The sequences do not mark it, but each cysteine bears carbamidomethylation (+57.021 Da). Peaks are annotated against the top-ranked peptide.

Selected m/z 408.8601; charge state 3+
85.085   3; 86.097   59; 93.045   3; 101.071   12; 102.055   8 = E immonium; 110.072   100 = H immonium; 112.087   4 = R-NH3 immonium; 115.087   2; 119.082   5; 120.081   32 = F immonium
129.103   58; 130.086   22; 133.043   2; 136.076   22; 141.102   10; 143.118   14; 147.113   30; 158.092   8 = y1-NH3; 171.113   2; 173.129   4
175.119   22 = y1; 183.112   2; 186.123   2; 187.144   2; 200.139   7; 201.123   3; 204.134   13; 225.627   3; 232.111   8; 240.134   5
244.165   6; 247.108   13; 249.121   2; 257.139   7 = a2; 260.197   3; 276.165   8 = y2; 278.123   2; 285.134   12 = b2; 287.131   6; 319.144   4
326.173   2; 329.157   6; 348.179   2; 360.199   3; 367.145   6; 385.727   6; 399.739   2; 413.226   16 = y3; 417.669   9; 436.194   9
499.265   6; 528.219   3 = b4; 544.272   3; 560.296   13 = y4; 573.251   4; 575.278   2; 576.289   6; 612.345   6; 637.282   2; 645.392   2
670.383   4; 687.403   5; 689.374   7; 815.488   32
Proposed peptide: HFENHFHTR
Reliability: confident
Modified residues: none
Molecular formula: C55H73N19O14
Precursor error: +0.0 ppm
Protein match: DnaJ homolog subfamily B member 9 (Dnajb9, Q9QYI6)
Residues: 136-144
Observed mass: 1223.558 Da

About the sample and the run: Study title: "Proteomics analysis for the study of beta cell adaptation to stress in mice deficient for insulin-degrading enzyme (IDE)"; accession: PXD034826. The sample under study is from Mus musculus. Sample details: strain: NOD; material: pancreatic islets. Proteolytic enzyme: trypsin. Spectrometer: timsTOF. Charge deconvolution was applied to those fragments whose charge was readable.